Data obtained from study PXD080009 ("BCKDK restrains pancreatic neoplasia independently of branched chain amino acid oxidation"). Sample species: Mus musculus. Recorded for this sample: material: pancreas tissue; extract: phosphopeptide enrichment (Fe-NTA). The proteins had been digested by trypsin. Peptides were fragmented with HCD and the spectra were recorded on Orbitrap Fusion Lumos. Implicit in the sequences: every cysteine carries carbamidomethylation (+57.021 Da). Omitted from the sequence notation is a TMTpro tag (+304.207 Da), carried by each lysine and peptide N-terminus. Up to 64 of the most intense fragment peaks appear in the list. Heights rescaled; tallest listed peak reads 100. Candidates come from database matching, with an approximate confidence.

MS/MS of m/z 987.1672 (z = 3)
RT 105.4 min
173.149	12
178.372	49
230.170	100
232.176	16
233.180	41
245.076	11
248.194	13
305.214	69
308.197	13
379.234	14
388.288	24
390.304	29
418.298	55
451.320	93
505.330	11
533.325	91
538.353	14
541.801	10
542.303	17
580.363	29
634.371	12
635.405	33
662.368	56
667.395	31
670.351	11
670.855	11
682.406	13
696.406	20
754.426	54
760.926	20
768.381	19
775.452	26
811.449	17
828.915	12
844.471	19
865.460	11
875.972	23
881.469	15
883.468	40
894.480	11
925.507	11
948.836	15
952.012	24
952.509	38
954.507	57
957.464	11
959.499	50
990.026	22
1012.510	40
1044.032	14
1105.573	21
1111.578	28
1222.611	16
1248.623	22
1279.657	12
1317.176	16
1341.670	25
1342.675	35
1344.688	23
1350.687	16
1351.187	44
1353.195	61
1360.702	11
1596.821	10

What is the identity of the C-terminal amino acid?
Lysine, i.e. K.

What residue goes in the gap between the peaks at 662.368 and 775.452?
Gap 113.084: leucine or isoleucine (L/I), residue mass 113.084.

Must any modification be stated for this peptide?
Yes, the peptide is modified: phosphorylation on S5.

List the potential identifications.
IDEIS[+79.9663]DKETEVEESSEK (near certain)

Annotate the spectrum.
ion	m/z
y1	451.320
y2	580.363
y3	667.395
y4	754.426
y5	883.468
y6	1012.510
y7	1111.578
y9	1341.670
y11++	952.012
b1	418.298
b2	533.325
b3	662.368
b4	775.452
y5-H2O	865.460
y8-H2O	1222.611
y13-H3PO4++	1044.032
b5-H3PO4	844.471
b6-H3PO4	959.499
b7-H3PO4++	696.406
b8-H3PO4++	760.926
b9-H3PO4++	811.449
b10-H3PO4++	875.972
b11-H3PO4++	925.507
b12-H3PO4++	990.026
a1	390.304
a2	505.330
a3	634.371
precursor-H3PO4+++	954.507
int. DE	245.076
whole tag	305.214
y11++ 13C	952.509
y9 13C	1342.675